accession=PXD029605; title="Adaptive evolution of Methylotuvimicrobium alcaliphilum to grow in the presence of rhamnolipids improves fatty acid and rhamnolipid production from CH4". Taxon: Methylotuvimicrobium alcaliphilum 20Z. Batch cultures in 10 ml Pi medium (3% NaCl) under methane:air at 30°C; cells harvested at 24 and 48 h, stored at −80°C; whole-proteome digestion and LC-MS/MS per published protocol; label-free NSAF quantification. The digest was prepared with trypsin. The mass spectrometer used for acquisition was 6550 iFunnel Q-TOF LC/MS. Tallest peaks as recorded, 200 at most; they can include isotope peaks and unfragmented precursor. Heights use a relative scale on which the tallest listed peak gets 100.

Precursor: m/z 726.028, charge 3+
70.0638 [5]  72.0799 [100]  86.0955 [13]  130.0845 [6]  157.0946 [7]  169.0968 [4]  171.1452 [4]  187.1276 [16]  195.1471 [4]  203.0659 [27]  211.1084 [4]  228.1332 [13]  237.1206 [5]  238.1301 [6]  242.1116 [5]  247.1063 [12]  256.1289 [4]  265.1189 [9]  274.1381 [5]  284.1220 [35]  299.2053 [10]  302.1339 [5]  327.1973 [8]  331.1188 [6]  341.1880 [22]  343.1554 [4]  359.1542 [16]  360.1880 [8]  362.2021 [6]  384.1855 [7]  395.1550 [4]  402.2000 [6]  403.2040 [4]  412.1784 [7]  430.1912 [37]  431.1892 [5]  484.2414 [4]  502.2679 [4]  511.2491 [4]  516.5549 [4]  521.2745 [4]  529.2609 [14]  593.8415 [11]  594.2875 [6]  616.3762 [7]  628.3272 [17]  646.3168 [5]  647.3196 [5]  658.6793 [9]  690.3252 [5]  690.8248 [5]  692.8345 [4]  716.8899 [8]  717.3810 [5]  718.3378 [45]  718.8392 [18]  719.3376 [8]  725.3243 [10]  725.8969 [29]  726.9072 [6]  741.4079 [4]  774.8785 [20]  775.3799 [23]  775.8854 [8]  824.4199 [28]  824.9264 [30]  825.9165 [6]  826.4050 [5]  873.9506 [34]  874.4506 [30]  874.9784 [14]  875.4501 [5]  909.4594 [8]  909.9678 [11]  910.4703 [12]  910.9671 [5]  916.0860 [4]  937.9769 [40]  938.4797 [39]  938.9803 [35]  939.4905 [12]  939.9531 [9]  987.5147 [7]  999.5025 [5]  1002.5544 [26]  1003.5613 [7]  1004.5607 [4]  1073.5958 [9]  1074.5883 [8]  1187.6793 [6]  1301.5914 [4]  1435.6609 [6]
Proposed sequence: DSVGAVVLGSYEHITEGDTVK [90%]
PTMs: none
Calculated monoisotopic mass: 2175.0695 Da
Matched intensity: 64%
Bonds covered: 9 of 20
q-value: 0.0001
Neutral mass: 2175.062 Da
Peak identities:
999.50: y9
646.32: y11^2
1435.66: y13
718.34: y13^2
774.88: y14^2
824.42: y15^2
873.95: y16^2
909.46: y17^2
937.98: y18^2
987.51: y19^2
658.68: y19^3
203.07: b2
302.13: b3
359.15: b4
430.19: b5
529.26: b6
628.33: b7
741.41: b8
130.08: y1-NH3
284.12: b3-H2O
412.18: b5-H2O
511.25: b6-H2O
274.14: a3
402.20: a5
228.13: internal VGA
72.08: V immonium
86.10: L/I immonium
718.84: y13^2 iso1
719.34: y13^2 iso2
775.38: y14^2 iso1
775.89: y14^2 iso2
824.93: y15^2 iso1
874.45: y16^2 iso1
909.97: y17^2 iso1
910.47: y17^2 iso2
910.97: y17^2 iso3
938.48: y18^2 iso1
938.98: y18^2 iso2